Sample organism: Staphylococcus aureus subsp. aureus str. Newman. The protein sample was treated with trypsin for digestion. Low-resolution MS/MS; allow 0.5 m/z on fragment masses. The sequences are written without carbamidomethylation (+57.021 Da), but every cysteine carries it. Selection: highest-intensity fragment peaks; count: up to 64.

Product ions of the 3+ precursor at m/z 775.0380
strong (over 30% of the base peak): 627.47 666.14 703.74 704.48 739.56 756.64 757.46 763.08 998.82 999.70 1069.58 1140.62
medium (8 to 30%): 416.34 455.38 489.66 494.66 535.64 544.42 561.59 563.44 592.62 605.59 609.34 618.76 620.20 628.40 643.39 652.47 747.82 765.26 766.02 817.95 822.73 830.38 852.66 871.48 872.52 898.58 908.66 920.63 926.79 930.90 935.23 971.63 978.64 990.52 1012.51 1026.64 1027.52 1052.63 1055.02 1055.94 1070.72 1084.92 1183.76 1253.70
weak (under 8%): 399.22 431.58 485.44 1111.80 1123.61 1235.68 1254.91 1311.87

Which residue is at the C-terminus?
Arginine, i.e. R.

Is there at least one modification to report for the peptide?
The answer is yes: a heavy SILAC label on K2, oxidation on M18 and a heavy SILAC label on R22.

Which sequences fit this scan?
{"YK[+8.0142]EDGTGLVVLAGNDYGM[+15.9949]GSSR[+10.0083]": "almost certain"}

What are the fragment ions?
  416.34 y4
  563.44 y5
  898.58 y8
  1012.51 y9
  1069.58 y10
  1140.62 y11
  1253.70 y12
  627.47 y12++
  544.42 b4
  872.52 b8
  971.63 b9
  1183.76 b11
  592.62 b11++
  1311.87 b13
  852.66 b16++
  1026.64 b20++
  399.22 y4-NH3
  1123.61 y11-NH3
  1235.68 y12-H2O
  1052.63 b10-H2O
  704.48 b14-H2O++

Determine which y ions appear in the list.
y4, y5, y8, y9, y10, y11 and y12.

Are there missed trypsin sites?
None present.